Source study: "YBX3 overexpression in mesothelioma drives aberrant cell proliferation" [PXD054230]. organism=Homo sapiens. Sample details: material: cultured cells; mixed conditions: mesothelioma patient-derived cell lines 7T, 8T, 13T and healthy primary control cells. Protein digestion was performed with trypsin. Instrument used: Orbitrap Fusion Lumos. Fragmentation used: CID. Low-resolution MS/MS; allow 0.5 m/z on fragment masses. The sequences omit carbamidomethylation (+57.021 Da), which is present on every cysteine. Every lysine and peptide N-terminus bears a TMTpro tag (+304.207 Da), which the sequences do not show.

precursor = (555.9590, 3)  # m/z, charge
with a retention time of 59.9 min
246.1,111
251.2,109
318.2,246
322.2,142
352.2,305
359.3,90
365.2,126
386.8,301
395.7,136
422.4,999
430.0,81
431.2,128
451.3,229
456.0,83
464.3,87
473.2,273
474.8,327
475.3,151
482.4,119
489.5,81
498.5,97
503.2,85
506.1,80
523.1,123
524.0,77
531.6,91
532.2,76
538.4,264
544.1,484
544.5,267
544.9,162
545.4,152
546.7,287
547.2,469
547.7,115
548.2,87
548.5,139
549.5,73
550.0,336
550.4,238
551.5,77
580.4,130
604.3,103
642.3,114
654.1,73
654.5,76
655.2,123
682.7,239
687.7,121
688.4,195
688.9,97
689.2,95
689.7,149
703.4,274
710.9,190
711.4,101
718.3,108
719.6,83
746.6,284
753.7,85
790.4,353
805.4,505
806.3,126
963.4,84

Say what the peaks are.
246.1 = y(2) +AR, 359.3 = y(3) +I, 718.3 = y(6) +DDE, 805.4 = y(7) +S, 963.4 = y(9) +SA, 482.4 = y(9)++, 531.6 = y(10)++ +V, 489.5 = b(2) +AL, 604.3 = b(3) +D, 703.4 = b(4) +V, 352.2 = b(4)++, 790.4 = b(5) +S, 431.2 = b(6)++ +A, 474.8 = b(7)++ +S, 654.5 = b(10)++ +DDE, 710.9 = b(11)++ +I, 746.6 = b(12)++ +A, 422.4 = b(6)-H2O++, 550.0 = precursor-H2O+++, 806.3 = y(7) isotope

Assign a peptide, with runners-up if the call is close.
ALDVSASDDEIAR (near certain, 99%)

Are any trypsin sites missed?
Count: 0.

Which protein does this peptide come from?
Acylamino-acid-releasing enzyme (APEH, P13798), residues 181 to 193.

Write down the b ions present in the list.
b2, b3, b4, b5, b6, b7, b10, b11 and b12.